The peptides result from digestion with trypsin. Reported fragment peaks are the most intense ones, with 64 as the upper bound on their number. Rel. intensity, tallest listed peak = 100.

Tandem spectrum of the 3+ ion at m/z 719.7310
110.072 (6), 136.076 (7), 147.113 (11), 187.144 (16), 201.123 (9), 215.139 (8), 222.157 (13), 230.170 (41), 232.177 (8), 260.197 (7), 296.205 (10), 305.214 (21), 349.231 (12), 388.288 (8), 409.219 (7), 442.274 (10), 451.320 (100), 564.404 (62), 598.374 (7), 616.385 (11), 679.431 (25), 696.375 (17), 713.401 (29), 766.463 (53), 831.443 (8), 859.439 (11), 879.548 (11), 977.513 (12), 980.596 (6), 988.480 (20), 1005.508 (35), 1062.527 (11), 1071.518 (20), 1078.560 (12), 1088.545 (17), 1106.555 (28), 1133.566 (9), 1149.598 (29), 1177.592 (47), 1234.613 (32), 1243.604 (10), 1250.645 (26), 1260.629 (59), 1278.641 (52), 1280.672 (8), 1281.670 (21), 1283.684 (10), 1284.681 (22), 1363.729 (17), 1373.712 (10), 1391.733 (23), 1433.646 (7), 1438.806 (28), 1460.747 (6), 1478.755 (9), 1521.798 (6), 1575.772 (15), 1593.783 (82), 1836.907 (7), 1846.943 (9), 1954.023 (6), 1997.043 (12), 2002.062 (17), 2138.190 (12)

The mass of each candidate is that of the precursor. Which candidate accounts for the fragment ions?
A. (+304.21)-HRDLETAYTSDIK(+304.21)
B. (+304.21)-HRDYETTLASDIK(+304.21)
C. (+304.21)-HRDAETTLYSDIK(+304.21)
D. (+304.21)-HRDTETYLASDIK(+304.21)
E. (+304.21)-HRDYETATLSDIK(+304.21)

(+304.21)-HRDYETATLSDIK(+304.21), labeled E. b and y ions matched to peaks: 11 for A, 13 for B, 11 for C, 11 for D and 16 for E.

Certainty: 0.99
Peaks accounted for: immonium H (110.07), immonium Y (136.08), int(TL-CO) (187.14), int(LS) (201.12), int(TL) (215.14), cleaved tag (305.21), b1 (442.27), y1 (451.32), y2 (564.40), b2 (598.37), y3 (679.43), b3 (713.40), y4 (766.46), b4-NH3 (859.44), y5 (879.55), a5 (977.51), y6 (980.60), b5-NH3 (988.48), b5 (1005.51), a6 (1078.56), b6-H2O (1088.55), b6 (1106.56), a7 (1149.60), b7 (1177.59), a8 (1250.65), b8-H2O (1260.63), b8 (1278.64), a9 (1363.73), b9-H2O (1373.71), b9 (1391.73), b10-H2O (1460.75), b10 (1478.76), b11-H2O (1575.77), b11 (1593.78)